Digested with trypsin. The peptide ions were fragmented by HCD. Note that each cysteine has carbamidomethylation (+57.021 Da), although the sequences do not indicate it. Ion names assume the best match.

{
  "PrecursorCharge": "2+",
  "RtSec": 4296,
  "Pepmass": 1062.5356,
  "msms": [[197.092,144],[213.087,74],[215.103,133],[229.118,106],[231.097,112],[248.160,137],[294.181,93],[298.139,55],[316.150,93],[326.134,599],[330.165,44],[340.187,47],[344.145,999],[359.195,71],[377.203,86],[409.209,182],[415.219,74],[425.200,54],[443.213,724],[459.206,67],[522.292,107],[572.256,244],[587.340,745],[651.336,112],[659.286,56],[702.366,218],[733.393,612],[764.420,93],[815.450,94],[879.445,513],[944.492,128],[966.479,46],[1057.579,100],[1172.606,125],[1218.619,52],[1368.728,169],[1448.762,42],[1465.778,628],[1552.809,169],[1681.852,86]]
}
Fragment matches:
  248.16 y(2)
  377.20 y(3)
  587.34 y(5)
  702.37 y(6)
  815.45 y(7)
  944.49 y(8)
  1057.58 y(9)
  1172.61 y(10)
  1368.73 y(12)
  1465.78 y(13)
  733.39 y(13) 2+
  1552.81 y(14)
  1681.85 y(15)
  215.10 b(2)
  344.15 b(3)
  443.21 b(4)
  572.26 b(5)
  659.29 b(6)
  359.20 y(3)-H2O
  1448.76 y(13)-NH3
  197.09 b(2)-H2O
  326.13 b(3)-H2O
  425.20 b(4)-H2O
  316.15 a(3)
  415.22 a(4)
  213.09 internal DP
  229.12 internal EV
  231.10 internal TE
  294.18 internal PPV
  330.17 internal TEV
  340.19 internal PIE
  409.21 internal PPVD
  459.21 internal TEVE
  522.29 internal PPVDI
  651.34 internal PPVDIE
Putative peptide: [Acetyl]-ATEVESPPVDIEIDPIETK (confidence 99%)
Modified residues: acetylation on the N-terminus | Formula: C93H150N20O36 | Monoisotopic mass: 2123.0522 Da | Matched intensity: 91% | Bonds covered: 14 of 18 | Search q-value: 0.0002 | Observed mass: 2123.057 Da | Residues the ladder does not order: A1-T2, P8-V9, P15-I16, T18-K19